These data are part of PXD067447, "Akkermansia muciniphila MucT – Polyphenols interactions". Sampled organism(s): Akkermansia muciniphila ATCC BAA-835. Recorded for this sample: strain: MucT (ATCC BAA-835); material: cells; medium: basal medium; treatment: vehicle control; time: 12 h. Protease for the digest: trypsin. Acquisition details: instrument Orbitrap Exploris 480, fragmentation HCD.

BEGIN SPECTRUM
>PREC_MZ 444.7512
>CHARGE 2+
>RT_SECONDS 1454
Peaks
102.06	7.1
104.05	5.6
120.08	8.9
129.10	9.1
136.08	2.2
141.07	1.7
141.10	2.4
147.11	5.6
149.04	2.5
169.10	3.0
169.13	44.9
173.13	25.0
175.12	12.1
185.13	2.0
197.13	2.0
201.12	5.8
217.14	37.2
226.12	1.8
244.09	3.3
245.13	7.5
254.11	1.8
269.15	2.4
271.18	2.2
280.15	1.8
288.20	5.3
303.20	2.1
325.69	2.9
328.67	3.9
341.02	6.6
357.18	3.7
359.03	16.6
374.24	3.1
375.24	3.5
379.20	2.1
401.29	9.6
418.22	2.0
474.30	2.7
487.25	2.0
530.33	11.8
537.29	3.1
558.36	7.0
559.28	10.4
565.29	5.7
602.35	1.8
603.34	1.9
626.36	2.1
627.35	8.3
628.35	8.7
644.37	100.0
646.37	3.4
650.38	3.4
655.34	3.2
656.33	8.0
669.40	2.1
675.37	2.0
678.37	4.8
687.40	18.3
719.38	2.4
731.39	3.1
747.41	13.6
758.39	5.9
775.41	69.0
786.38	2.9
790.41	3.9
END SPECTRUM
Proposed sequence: LMNELIR - 95%
Modified residues: none
Elemental formula: C38H69N11O11S
Precursor mass error: -2.3 ppm
Intensity explained: 51%
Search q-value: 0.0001
From protein: Hydrogenase expression/formation protein HypE (Amuc_1402, B2UKV3)
Position in protein: 24-30
Organism: Akkermansia muciniphila
Measured neutral mass: 887.488 Da
What each peak is: 175.12 = y1 | 288.20 = y2 | 401.29 = y3 | 530.33 = y4 | 644.37 = y5 | 775.41 = y6 | 245.13 = b2 | 271.18 = y2-17 | 626.36 = y5-18 | 627.35 = y5-17 | 758.39 = y6-17 | 379.20 = y6-18^2 | 217.14 = a2 | 244.09 = internal NE | 357.18 = internal NEL | 102.06 = imm. E | 104.05 = imm. M
Likely interfering peptide: FRNFLPPESAR [z=3] - 418.22 = b3 | 565.29 = b4 | 656.33 = y6 | 678.37 = b5